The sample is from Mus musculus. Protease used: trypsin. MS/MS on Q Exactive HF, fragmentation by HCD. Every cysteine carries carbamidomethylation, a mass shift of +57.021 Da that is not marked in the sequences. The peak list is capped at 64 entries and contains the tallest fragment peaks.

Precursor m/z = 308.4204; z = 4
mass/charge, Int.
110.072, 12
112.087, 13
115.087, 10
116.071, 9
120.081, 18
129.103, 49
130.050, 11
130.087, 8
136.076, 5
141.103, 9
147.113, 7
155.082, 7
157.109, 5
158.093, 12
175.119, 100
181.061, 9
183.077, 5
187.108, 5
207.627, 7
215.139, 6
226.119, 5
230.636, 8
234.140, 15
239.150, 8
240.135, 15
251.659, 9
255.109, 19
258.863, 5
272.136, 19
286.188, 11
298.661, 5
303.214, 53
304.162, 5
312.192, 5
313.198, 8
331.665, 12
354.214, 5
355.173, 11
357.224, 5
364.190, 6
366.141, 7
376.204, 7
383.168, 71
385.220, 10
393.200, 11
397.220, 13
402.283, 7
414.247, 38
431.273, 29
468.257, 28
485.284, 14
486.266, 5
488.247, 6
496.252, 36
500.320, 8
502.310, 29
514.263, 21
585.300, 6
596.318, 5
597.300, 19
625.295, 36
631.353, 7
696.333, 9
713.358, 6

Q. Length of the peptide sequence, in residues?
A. The peptide has 10 residues.

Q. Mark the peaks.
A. y1 +R at 175.119 | y2 +K at 303.214 | y3 +Q at 431.273 | y4 +A at 502.310 | y4 2+ at 251.659 | y5 +E at 631.353 | y1-H2O at 157.109 | y1-NH3 at 158.093 | y2-NH3 at 286.188 | y3-NH3 at 414.247 | y3-NH3 2+ at 207.627 | y4-NH3 at 485.284 | precursor-NH3 4+ at 304.162 | internal-DRL at 385.220 | internal-DRLE at 514.263 | imm(R-NH3) at 112.087

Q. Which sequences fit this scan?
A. SQDRLEAQKR, 0.99

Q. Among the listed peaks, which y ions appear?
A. y1, y2, y3, y4 and y5.

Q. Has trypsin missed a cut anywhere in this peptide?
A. Count: 2. Location: after R4 and K9.

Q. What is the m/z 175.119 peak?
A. The ion y1 gives the peak at m/z 175.119; it corresponds to the last residue (R), charge 1+.

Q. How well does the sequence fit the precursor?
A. The calculated m/z equals 308.4192; accordingly, the error equals +3.9 ppm.